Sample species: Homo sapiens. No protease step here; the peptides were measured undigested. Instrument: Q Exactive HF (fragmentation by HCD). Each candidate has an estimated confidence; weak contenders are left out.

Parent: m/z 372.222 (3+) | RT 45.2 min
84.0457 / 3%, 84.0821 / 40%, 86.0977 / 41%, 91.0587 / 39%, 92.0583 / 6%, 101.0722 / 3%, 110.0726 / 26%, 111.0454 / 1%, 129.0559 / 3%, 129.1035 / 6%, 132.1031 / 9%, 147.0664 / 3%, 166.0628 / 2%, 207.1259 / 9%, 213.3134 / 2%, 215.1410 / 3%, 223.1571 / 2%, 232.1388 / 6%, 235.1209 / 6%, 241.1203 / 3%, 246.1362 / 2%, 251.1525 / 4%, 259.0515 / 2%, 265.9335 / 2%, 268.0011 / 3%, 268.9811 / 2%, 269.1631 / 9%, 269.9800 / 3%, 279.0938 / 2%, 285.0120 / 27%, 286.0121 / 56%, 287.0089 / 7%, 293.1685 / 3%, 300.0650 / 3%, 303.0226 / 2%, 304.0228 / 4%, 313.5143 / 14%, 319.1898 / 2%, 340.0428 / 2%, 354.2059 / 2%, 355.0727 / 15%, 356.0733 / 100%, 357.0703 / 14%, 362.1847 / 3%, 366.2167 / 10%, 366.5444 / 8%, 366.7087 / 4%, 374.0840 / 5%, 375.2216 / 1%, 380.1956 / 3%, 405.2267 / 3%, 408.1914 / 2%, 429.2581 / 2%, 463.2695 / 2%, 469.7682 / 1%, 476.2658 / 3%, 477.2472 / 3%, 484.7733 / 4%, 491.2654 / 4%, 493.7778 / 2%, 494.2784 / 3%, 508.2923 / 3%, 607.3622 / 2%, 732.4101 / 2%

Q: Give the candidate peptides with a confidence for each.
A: KEIHIQPHL
Conf.: high

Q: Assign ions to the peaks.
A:
86.0977  immonium L/I
84.0821  immonium K-NH3
110.0726  immonium H
366.2167  y3
269.1631  y2
132.1031  y1
366.5444  p-NH3+++
366.7087  b6-NH3++
491.2654  b4-NH3
484.7733  y8-H2O++
251.1525  y2-H2O
477.2472  y4-NH3
380.1956  internal EIH
476.2658  y4-H2O
84.0457  immonium E-H2O
101.0722  immonium Q
241.1203  b2-NH3
362.1847  internal EIH-H2O
508.2923  b4
494.2784  y4
246.1362  b4-NH3++
354.2059  b3-NH3
493.7778  y8++
429.2581  y7++
732.4101  b6-NH3
607.3622  y5
375.2216  b6++

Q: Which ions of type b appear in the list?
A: b4 and b6.

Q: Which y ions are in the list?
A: y1, y2, y3, y4, y5, y7 and y8.

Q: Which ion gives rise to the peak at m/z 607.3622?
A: The ion observed at m/z 607.3622 is y5. It represents the last 5 residues (IQPHL), charge 1+.

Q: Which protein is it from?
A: Dual E2 ubiquitin-conjugating enzyme/E3 ubiquitin-protein ligase BIRC6 (BIRC6, Q9NR09), residues 3221 to 3229.